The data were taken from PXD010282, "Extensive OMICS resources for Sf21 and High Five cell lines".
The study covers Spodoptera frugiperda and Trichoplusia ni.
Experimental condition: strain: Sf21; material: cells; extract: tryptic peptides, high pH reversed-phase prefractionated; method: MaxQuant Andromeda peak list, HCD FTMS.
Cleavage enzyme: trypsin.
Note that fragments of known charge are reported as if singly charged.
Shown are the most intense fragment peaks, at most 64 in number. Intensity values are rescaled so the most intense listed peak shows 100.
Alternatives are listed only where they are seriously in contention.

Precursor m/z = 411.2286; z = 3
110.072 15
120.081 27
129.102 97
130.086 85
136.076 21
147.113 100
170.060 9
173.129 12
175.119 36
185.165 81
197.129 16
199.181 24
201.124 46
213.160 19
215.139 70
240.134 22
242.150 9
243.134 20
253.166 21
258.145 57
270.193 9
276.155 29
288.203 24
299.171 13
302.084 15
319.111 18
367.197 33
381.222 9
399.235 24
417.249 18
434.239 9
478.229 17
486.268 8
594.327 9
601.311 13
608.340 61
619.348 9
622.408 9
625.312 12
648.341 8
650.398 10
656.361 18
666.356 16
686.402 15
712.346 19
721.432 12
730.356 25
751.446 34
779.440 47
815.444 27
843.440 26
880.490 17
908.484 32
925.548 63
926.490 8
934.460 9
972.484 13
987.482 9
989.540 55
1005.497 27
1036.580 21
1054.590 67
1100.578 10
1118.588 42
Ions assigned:
ion	m/z
y(1)	147.113
y(1)-H2O	129.102
y(1)-NH3	130.086
a(2)	215.139
y(9)-CH4SO	1054.590
y(8)-CH4SO	925.548
y(2)-H2O	258.145
y(8)	989.540
b(7)-CH4SO	779.440
y(9)	1118.588
y(2)	276.155
a(7)	815.444
b(7)	843.440
internal ELR	399.235
b(2)	243.134
y(6)-CH4SO	656.361
y(9)-H2O	1100.578
internal ELR-H2O	381.222
y(8)-H2O++	486.268
Sequence: IELRPM(ox)SIEK
Certainty: 0.98
Lower-ranked matches: none close
Precursor mass error: -0.2 ppm
Intensity explained: 49%
Bond coverage: 5 of 9
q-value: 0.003
Precursor neutral mass: 1230.664 Da
Order not fixed by the main ion series: L3-S7